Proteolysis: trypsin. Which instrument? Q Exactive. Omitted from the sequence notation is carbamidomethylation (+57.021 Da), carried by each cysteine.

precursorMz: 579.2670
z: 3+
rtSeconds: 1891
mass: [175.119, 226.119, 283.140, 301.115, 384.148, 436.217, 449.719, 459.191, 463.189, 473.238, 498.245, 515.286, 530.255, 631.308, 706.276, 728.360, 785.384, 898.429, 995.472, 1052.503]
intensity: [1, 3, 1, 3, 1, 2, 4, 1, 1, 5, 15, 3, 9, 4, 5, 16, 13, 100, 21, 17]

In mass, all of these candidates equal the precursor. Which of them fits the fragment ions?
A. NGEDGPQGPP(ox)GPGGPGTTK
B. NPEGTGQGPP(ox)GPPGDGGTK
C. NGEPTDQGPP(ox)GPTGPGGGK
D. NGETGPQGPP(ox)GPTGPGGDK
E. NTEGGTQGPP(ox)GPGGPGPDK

Choose D, NGETGPQGPP(ox)GPTGPGGDK. Series b and y, matched ions: 1 for A, 8 for B, 1 for C, 10 for D and 1 for E.

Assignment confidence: 90%
Identified fragments:
| m/z | ion |
|---|---|
| 473.238 | y5 |
| 530.255 | y6 |
| 631.308 | y7 |
| 728.360 | y8 |
| 785.384 | y9 |
| 898.429 | y10 |
| 449.719 | y10(2+) |
| 498.245 | y11(2+) |
| 1052.503 | y12 |
| 301.115 | b3 |
| 384.148 | b4-H2O |
| 226.119 | internal PQ |
| 283.140 | internal GPQ |